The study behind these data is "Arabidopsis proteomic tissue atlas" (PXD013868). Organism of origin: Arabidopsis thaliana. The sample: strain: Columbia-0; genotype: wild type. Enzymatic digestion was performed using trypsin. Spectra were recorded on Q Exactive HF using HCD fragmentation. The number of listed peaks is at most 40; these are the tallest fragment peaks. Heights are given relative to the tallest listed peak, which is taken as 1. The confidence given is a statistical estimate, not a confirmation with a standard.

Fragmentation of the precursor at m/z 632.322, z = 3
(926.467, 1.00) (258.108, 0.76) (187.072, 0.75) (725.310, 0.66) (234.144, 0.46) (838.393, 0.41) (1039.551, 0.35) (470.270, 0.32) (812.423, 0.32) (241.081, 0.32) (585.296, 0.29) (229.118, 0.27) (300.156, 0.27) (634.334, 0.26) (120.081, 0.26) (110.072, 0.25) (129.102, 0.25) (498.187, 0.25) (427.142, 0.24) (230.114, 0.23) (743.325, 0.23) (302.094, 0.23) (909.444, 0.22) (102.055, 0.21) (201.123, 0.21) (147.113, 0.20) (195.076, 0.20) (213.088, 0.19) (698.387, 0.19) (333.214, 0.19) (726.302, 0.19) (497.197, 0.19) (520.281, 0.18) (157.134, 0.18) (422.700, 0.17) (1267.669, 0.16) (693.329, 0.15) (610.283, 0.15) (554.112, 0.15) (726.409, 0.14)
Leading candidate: QEGEALDLLNNLDHVSK
Estimated probability: 0.99
Not ruled out: n/a
PTMs: none
Molecular formula: C80H131N23O30
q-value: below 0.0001
Precursor neutral mass: 1893.944 Da
Fragment ions: 926.467 is y_8, 258.108 is b_2, 187.072 is internal EG, 725.310 is b_7-H2O, 234.144 is y_2, 838.393 is b_8-H2O, 1039.551 is y_9, 470.270 is y_4, 812.423 is y_7, 241.081 is b_2-NH3, 585.296 is y_5, 229.118 is internal LD, 300.156 is internal ALD, 634.334 is y_11++, 110.072 is imm. H, 129.102 is y_1-H2O, 498.187 is b_5-NH3, 427.142 is b_4-NH3, 230.114 is a_2, 743.325 is b_7, 909.444 is y_8-NH3, 102.055 is imm. E, 201.123 is internal LD-CO, 147.113 is y_1, 698.387 is y_6, 333.214 is y_3, 726.302 is b_7-NH3, 497.197 is b_5-H2O, 520.281 is y_9++, 1267.669 is y_11, 610.283 is b_6-H2O